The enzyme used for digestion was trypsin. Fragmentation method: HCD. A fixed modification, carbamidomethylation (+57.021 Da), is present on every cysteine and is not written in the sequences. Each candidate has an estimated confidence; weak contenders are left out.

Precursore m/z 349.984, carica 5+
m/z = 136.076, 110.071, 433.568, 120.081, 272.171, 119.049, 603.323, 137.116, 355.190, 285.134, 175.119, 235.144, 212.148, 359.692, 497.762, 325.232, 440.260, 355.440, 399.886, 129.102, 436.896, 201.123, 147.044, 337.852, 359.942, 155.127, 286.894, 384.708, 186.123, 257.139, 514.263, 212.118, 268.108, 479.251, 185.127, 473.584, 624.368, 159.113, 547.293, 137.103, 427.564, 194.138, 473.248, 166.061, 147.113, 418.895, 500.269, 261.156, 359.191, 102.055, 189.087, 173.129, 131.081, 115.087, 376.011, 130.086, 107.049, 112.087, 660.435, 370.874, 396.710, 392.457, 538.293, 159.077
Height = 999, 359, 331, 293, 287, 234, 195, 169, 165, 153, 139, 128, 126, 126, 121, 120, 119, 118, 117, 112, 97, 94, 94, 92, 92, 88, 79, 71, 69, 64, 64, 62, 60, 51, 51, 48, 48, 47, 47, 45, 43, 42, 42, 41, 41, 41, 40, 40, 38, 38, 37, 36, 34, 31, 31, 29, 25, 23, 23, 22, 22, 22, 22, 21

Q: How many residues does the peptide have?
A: Its length is 15 residues.

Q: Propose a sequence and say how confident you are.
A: YFHTSVSRPGRGEPR
Posterior probability: 99%

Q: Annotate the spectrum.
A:
mz,ion
102.055,imm E
110.071,imm H
112.087,imm R-NH3
120.081,imm F
136.076,imm Y
175.119,y1
189.087,int. TS
257.139,int. FH-CO
272.171,y2
285.134,int. FH
337.852,y9+++
370.874,y10+++
384.708,y7++
399.886,y11+++
433.568,y12+++
440.260,int. VSRP
479.251,y13+++
497.762,y9-NH3++
547.293,y10-NH3++

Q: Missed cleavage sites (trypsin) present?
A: Missed after R11; count 1.

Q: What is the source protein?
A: HLA class I histocompatibility antigen, alpha chain E (HLA-E, P13747), residues 28 to 42.

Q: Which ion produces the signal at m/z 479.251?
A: Ion y13+++ is the peak at m/z 479.251: the last 13 residues (HTSVSRPGRGEPR), charge 3+.